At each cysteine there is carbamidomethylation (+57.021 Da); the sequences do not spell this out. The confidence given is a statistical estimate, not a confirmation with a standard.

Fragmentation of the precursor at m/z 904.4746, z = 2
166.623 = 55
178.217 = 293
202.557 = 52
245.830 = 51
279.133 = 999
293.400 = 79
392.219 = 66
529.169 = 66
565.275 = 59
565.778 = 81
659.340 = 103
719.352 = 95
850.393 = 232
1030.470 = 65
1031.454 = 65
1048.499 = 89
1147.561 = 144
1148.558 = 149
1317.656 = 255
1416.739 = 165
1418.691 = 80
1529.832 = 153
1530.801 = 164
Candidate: TLYHGFMPTVLGVIPY [good]
PTMs: none; Formula: C88H130N18O21S; Monoisotopic mass: 1806.9379 Da; Precursor mass error: -1.8 ppm; Share of listed intensity explained: 75%; Bond coverage: 7 of 15; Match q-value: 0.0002; Species: Homo sapiens; Cleavage: one end was not made by the enzyme
Peak annotations:
279.13 y_2
1317.66 b_12
850.39 b_7
1416.74 b_13
1529.83 b_14
1148.56 b_10 isotope
1147.56 b_10
659.34 b_12^2+
719.35 b_6
1048.50 b_9
565.78 b_10-H2O^2+ isotope
392.22 y_3
1030.47 b_9-H2O
565.28 b_10-H2O^2+

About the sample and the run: Sample species: Homo sapiens. For digestion, trypsin was used. Spectra from Orbitrap Fusion Lumos.